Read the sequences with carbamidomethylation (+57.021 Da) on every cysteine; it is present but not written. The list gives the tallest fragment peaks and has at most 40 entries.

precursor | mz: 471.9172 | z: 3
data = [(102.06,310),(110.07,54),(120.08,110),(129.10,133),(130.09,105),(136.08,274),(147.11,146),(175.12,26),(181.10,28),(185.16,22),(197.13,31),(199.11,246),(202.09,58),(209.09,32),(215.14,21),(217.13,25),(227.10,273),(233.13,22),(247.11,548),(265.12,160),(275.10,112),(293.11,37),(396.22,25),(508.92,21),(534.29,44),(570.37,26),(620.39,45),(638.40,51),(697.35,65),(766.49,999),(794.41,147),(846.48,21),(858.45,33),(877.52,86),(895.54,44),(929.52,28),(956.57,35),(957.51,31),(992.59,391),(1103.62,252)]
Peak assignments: y1 147.11, y5 570.37, y7 766.49, y8 895.54, y9 992.59, b2 293.11, y1-H2O 129.10, y1-NH3 130.09, y8-H2O 877.52, y10-H2O 1103.62, b2-H2O 275.10, a1 102.06, a2 265.12, int PV 197.13, int EP-CO 199.11, int EP-H2O 209.09, int EP 227.10, int PVRPAV 620.39, imm(Y) 136.08
Putative peptide: EYEPEPVRPAVK
Estimated confidence: very high, 99%
Mods: none
Precursor error: -0.1 ppm
Bonds covered: 6 of 11
From protein: Dihydropyrimidine dehydrogenase [NADP(+)] (NEMVEDRAFT_v1g190441, A7SJG5)
Measured neutral mass: 1412.730 Da
Residues whose order the peaks leave open: E1-Y2, P6-V7, R8-V11

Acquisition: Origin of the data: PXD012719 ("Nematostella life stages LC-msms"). Organism of origin: Nematostella vectensis. The enzyme used for digestion was trypsin. Spectra from Q Exactive. These are deconvoluted peaks, so an ion of higher charge, the precursor included, can appear at its 1+ m/z.